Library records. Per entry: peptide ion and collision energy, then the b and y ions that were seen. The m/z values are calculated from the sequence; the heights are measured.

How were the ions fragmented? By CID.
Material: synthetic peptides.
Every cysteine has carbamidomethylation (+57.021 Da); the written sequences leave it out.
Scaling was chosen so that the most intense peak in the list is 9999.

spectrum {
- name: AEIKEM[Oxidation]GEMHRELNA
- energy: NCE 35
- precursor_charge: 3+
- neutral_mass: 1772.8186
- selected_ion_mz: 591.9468
m/z  Relative  annotation
787.38  9999  y13^2+
730.83  5340  y12^2+
785.87  5094  b13^2+
435.72  4046  y7^2+
666.79  2816  y11^2+
842.89  2008  b14^2+
739.38  1821  y6
602.27  1514  y10^2+
602.33  1514  y5
904.41  1318  b8
729.33  1306  b12^2+
370.20  1137  y6^2+
201.09  1092  b2
518.23  833  b9^2+
870.43  822  y7
851.90  813  y14^2+
528.75  674  y9^2+
664.81  648  b11^2+
204.10  570  y2
388.19  478  b7^2+
286.16  472  b5^2+
314.17  454  b3
1035.45  427  b9
452.71  413  b8^2+
446.22  393  y4
500.24  384  y8^2+
775.37  335  b7
718.34  295  b6
442.27  250  b4
317.18  215  y3
1056.49  144  y9
999.47  66  y8
1332.57  59  y11
359.68  34  b6^2+
1203.52  31  y10
1172.51  11  b10
}

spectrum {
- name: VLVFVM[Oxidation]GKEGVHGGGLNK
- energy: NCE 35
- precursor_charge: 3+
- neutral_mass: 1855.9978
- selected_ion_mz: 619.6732
m/z  Relative  annotation
822.93  9999  y16^2+
773.40  5971  y15^2+
699.86  3369  y14^2+
650.33  2429  y13^2+
576.81  2409  y12^2+
545.30  2043  y6
588.33  1755  b11^2+
341.69  1719  y7^2+
656.86  1468  b12^2+
419.73  1418  y9^2+
798.93  1262  b16^2+
558.36  1117  b5
213.16  1097  b2
312.23  1019  b3
855.95  949  b17^2+
879.47  906  y17^2+
682.36  865  y7
459.30  781  b4
538.79  776  b10^2+
510.28  706  b9^2+
838.45  703  y9
705.40  672  b6
742.39  576  b15^2+
431.26  549  y4
391.22  545  y8^2+
484.25  530  y10^2+
1175.65  508  b11
762.42  453  b7
488.28  453  y5
967.50  431  y10
374.24  361  y3
1019.56  329  b9
1076.58  308  b10
685.37  290  b13^2+
713.88  281  b14^2+
890.52  269  b8
781.43  176  y8
261.16  159  y2
1152.61  102  y12
216.13  59  y4^2+
1095.59  53  y11
273.16  44  y6^2+
1312.71  21  b12
}

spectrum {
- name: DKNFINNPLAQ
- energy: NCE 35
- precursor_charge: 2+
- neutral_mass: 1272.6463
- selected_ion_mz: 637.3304
m/z  Relative  annotation
1127.58  9999  b10
428.25  8232  y4
618.32  7909  b5
656.34  6757  y6
1056.55  5869  b9
542.29  5209  y5
732.37  3518  b6
846.41  3515  b7
769.42  2568  y7
218.11  1870  y2
564.30  1814  b10^2+
505.24  1600  b4
1030.53  1250  y9
916.49  848  y8
244.13  403  b2
528.78  347  b9^2+
358.17  335  b3
943.46  211  b8
331.20  147  y3
579.82  127  y10^2+
472.24  91  b8^2+
1158.63  3  y10
}

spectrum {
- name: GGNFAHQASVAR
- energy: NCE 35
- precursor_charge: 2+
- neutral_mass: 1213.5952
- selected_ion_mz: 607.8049
m/z  Relative  annotation
768.41  9999  y7
631.35  6376  y6
839.45  5688  y8
503.29  4445  y5
584.26  2834  b6
384.71  2661  y7^2+
550.78  2309  y10^2+
493.76  2261  y9^2+
712.32  2036  b7
432.26  1896  y4
783.35  1233  b8
420.23  1024  y8^2+
1040.49  1022  b11
345.22  716  y3
229.09  674  b3
376.16  649  b4
579.29  639  y11^2+
969.45  632  b10
485.23  558  b10^2+
447.20  514  b5
246.16  447  y2
986.52  445  y9
870.39  430  b9
175.12  223  y1
520.75  146  b11^2+
316.18  71  y6^2+
435.70  34  b9^2+
}

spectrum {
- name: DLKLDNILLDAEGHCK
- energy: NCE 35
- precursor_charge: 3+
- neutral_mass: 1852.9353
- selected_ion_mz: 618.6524
m/z  Relative  annotation
749.37  9999  y13^2+
813.42  7704  y14^2+
816.33  6908  y7
929.41  5419  y8
812.45  5253  b7
925.54  2820  b8
701.30  2776  y6
501.22  2593  y4
692.83  2553  y12^2+
774.41  2237  b14^2+
465.21  2110  y8^2+
699.37  2007  b6
307.14  1747  y2
630.27  1747  y5
521.75  1442  y9^2+
351.16  1324  y6^2+
1042.50  1127  y9
854.42  974  b15^2+
585.32  868  b5
408.67  770  y7^2+
635.32  705  y11^2+
470.30  647  b4
463.27  598  b8^2+
519.81  569  b9^2+
577.33  565  b10^2+
444.20  562  y3
1153.65  560  b10
1038.62  451  b9
229.12  408  b2
406.73  381  b7^2+
578.29  357  y10^2+
357.21  347  b3
251.12  161  y4^2+
677.37  161  b12^2+
315.64  114  y5^2+
1155.58  99  y10
1224.68  92  b11
1410.75  91  b13
869.96  85  y15^2+
350.19  73  b6^2+
1353.73  69  b12
612.85  38  b11^2+
222.60  37  y3^2+
293.17  33  b5^2+
1269.63  22  y11
1384.65  10  y12
179.11  3  b3^2+
}

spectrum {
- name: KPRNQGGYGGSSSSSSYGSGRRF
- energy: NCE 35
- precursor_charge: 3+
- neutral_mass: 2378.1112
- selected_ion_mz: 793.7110
m/z  Relative  annotation
999.44  9999  y20^2+
739.83  3141  y15^2+
942.42  1594  y19^2+
1029.47  1564  b21^2+
850.88  1395  b17^2+
879.40  1311  b18^2+
595.29  1309  b12^2+
595.78  1309  y11^2+
551.77  1283  b11^2+
552.27  1283  y10^2+
638.81  1110  b13^2+
682.32  1102  b14^2+
711.32  1041  y14^2+
340.19  879  y6^2+
639.30  856  y12^2+
382.26  803  b3
901.46  779  b8
769.35  775  b16^2+
1016.49  698  y9
508.75  682  y9^2+
465.23  628  y8^2+
679.36  579  y6
681.38  525  b6
496.30  514  b4
451.24  458  b8^2+
1077.49  422  y21^2+
322.19  406  y2
958.49  394  b9
1363.63  382  b14
1103.52  377  y10
1015.51  339  b10
725.84  331  b15^2+
1190.55  309  y11
849.88  293  y17^2+
929.46  282  y8
535.31  278  y4
421.72  270  y7^2+
1276.60  245  b13
1537.70  231  b16
1102.54  215  b11
1189.57  204  b12
624.36  199  b5
878.39  189  y18^2+
1277.59  154  y12
1757.78  137  b18
1421.64  137  y14
248.65  108  b4^2+
622.34  96  y5
1364.62  94  y13
226.15  78  b2
}

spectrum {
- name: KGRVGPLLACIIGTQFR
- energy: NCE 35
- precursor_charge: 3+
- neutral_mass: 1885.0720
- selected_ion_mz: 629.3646
m/z  Relative  annotation
608.32  9999  y5
583.35  7709  b11^2+
721.40  5981  y6
821.54  2795  b8
526.81  2051  b10^2+
834.48  1841  y7
446.79  1783  b9^2+
879.50  1682  y16^2+
668.40  1656  b13^2+
551.29  1525  y4
639.89  1345  b12^2+
994.51  1098  y8
723.40  1084  y13^2+
782.95  1077  b15^2+
708.45  998  b7
595.37  969  b6
411.27  934  b8^2+
856.49  934  b16^2+
892.57  882  b9
718.92  795  b14^2+
498.31  750  b5
533.28  729  y9^2+
450.25  640  y3
772.93  513  y14^2+
1065.55  463  y9
694.89  451  y12^2+
322.19  431  y2
497.76  414  y8^2+
441.29  346  b4
342.22  341  b3
354.73  321  b7^2+
646.36  296  y11^2+
1165.69  281  b11
361.20  241  y6^2+
298.19  204  b6^2+
417.75  186  y7^2+
276.15  169  y4^2+
1052.60  82  b10
186.12  41  b2
221.15  40  b4^2+
1178.64  26  y10
1388.77  11  y12
1278.77  5  b12
1335.79  3  b13
}

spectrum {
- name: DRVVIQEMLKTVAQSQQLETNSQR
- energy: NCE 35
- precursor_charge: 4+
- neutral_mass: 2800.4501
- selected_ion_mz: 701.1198
m/z  Relative  annotation
734.34  9999  y6
657.37  8954  b11^2+
859.45  8734  y15^2+
806.45  8632  b14^2+
978.02  8437  b17^2+
605.30  5400  y5
706.90  5107  b12^2+
742.42  4926  b13^2+
975.49  4865  y8
847.43  4423  y7
733.06  3398  b19^3+
913.99  2964  b16^2+
833.77  2895  b22^3+
573.30  2451  y15^3+
566.98  2433  b15^3+
504.25  2340  y4
849.96  2270  b15^2+
766.74  2250  b20^3+
811.09  2119  y21^3+
778.07  1988  y20^3+
876.45  1980  b23^3+
659.82  1922  y11^2+
1084.58  1815  b9
840.46  1756  b7
915.99  1736  y16^2+
804.76  1727  b21^3+
537.97  1592  b14^3+
1034.56  1571  b18^2+
542.79  1559  b9^2+
470.27  1470  b4
609.66  1417  b16^3+
583.36  1304  b5
795.40  1207  y14^2+
390.21  1175  y3
488.25  1155  y8^2+
595.79  1114  y10^2+
471.60  1007  b12^3+
844.11  995  y22^3+
711.41  965  b6
552.28  901  y9^2+
424.22  871  y7^2+
971.50  846  b8
495.28  826  b13^3+
1099.09  597  b19^2+
486.25  586  b8^2+
356.21  564  b6^2+
303.15  546  y5^2+
303.18  546  y2
371.20  406  b3
272.14  403  b2
981.51  399  y17^2+
740.37  374  y19^3+
438.58  358  b11^3+
695.34  245  y12^2+
1103.54  177  y9
292.18  176  b5^2+
1313.72  169  b11
1149.61  161  b20^2+
1212.68  115  b10
1206.63  106  b21^2+
1166.60  97  y20^2+
1412.79  79  b12
1190.58  76  y10
1216.13  35  y21^2+
1318.63  32  y11
1265.67  10  y22^2+
1389.67  10  y12
1483.83  8  b13
}

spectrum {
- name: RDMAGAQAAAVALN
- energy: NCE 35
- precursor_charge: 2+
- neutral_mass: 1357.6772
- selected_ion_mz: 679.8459
m/z  Relative  annotation
613.82  9999  b13^2+
557.28  8124  b12^2+
1042.51  2807  b11
531.23  1637  b5
1113.55  1204  b12
872.40  1101  b9
472.22  1044  b10^2+
521.76  987  b11^2+
943.44  937  b10
558.32  831  y6
602.27  771  b6
1226.63  611  b13
828.46  607  y9
757.42  479  y8
416.25  445  y4
730.33  405  b7
317.18  387  y3
801.37  322  b8
956.52  232  y11
403.18  211  b3
246.14  204  y2
629.36  182  y7
474.21  165  b4
272.14  80  b2
}

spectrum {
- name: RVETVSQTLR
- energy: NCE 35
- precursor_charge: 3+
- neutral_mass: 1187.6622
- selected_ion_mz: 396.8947
m/z  Relative  annotation
385.22  9999  b3
302.67  9198  y5^2+
585.34  8012  b5
604.34  5400  y5
486.27  3833  b4
336.69  3772  b6^2+
389.25  2878  y3
517.31  2422  y4
288.20  983  y2
259.16  743  y4^2+
672.37  518  b6
243.64  428  b4^2+
352.21  402  y6^2+
175.12  346  y1
507.78  243  b9^2+
195.13  148  y3^2+
516.79  100  y9^2+
800.43  83  b7
402.73  54  y7^2+
256.18  53  b2
703.41  53  y6
400.72  28  b7^2+
467.25  26  y8^2+
451.24  24  b8^2+
128.59  13  b2^2+
901.47  2  b8
193.11  2  b3^2+
804.46  2  y7
}